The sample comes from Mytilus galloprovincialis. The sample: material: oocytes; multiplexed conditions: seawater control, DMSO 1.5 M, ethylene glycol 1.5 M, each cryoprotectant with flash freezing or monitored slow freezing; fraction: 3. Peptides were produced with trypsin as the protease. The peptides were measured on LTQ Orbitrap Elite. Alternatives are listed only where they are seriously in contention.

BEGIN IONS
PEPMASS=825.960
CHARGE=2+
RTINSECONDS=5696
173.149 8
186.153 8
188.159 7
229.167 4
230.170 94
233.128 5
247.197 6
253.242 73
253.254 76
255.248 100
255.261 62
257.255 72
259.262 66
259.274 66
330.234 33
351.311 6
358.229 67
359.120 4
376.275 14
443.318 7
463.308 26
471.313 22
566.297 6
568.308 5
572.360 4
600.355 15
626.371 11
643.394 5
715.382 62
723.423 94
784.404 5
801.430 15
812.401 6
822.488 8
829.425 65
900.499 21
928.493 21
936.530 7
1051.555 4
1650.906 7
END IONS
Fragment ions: tag ion 230.170; a1 330.234; b1 358.229; internal EDN 359.120; y1 376.275; a2 443.318; y2 463.308; b2 471.313; a3 572.360; b3 600.355; y3 626.371; b4 715.382; y4 723.423; a5 801.430; b5-NH3 812.401; y5 822.488; b5 829.425; a6 900.499; b6 928.493; y6 936.530; y7 1051.555; p 1650.906
Top hit: [TMT6plex]-QIEDNVPYSK[TMT6plex]
ID confidence: 0.99
Mods: a TMT 6/10/11-plex tag on the N-terminus and a TMT 6/10/11-plex tag on K10 | Chemical formula: C68[13C]8H121N15[15N]2O23 | Calculated mass: 1649.9030 Da | Backbone bonds with an ion: 9 of 9 | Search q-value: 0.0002 | Protein match: MICOS complex subunit MIC60 (MGAL_10B032260, A0A8B6F587) | Location: 82-91 | Species: Mytilus galloprovincialis | Observed mass: 1649.905 Da